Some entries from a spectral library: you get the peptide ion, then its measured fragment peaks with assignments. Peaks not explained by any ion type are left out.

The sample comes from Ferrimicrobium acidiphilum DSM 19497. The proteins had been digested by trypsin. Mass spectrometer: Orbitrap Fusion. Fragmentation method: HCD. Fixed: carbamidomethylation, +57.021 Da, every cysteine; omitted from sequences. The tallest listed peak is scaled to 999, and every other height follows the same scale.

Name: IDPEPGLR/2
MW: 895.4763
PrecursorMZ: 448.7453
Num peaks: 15
102.055 21 imm E
175.119 58 y(1)+
199.108 192 internal PE-CO
201.124 120 a(2)+
221.643 32 y(4)++
227.103 267 internal PE
229.118 110 b(2)+
325.685 38 y(6)-H2O++
334.691 249 y(6)++
342.131 21 internal DPE
425.252 91 y(4)-NH3+
442.278 999 y(4)+
571.322 118 y(5)+
668.375 637 y(6)+
783.406 49 y(7)+
Certainty: firm, 99%

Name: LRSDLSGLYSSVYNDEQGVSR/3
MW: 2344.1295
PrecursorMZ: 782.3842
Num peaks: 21
262.152 156 y(2)+
418.240 86 y(4)+
421.739 103 b(8)++
503.275 118 b(9)++
534.239 78 y(9)++
546.301 104 y(5)+
581.302 89 b(11)-H2O++
585.333 76 b(5)+
655.340 146 b(6)-NH3+
675.345 163 y(6)+
729.395 264 b(7)+
790.372 288 y(7)+
842.476 493 b(8)+
904.417 493 y(8)+
1005.544 171 b(9)+
1067.477 999 y(9)+
1161.596 226 b(11)-H2O+
1179.601 154 b(11)+
1278.675 239 b(12)+
1279.670 255 b(12)+ isotope
1340.620 130 y(12)+
Certainty: firm, 99%